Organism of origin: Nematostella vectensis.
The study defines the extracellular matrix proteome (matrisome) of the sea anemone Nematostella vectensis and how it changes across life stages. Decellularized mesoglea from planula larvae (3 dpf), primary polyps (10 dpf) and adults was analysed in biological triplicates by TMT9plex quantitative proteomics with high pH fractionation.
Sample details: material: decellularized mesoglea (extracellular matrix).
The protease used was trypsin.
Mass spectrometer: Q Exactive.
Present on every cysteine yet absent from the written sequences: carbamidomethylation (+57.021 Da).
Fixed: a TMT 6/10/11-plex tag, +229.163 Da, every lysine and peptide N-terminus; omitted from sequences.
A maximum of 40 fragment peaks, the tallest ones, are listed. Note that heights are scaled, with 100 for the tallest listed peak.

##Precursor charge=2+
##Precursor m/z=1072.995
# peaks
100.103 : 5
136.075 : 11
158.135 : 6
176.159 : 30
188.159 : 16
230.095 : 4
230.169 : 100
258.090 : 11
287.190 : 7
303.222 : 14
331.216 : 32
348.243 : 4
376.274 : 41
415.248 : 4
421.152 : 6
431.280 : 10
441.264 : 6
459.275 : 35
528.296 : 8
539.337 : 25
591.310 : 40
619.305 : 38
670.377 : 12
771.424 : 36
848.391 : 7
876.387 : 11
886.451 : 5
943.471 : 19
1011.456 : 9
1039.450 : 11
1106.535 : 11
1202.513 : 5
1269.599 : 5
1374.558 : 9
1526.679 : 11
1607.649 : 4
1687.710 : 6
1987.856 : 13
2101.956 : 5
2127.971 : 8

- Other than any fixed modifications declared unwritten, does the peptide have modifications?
  Negative.

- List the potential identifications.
  TQCPCYYGDTMYK
Estimated confidence: 99%

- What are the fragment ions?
  136.075 [Imm-Y], 230.095 [internal CP-CO], 230.169 [whole tag], 258.090 [internal CP], 303.222 [a1], 331.216 [b1], 376.274 [y1], 421.152 [internal PCY], 431.280 [a2], 441.264 [b2-H2O], 459.275 [b2], 539.337 [y2], 591.310 [a3], 619.305 [b3], 670.377 [y3], 771.424 [y4], 848.391 [a5], 876.387 [b5], 886.451 [y5], 943.471 [y6], 1011.456 [a6], 1039.450 [b6], 1106.535 [y7], 1202.513 [b7], 1269.599 [y8], 1374.558 [b9], 1526.679 [y10]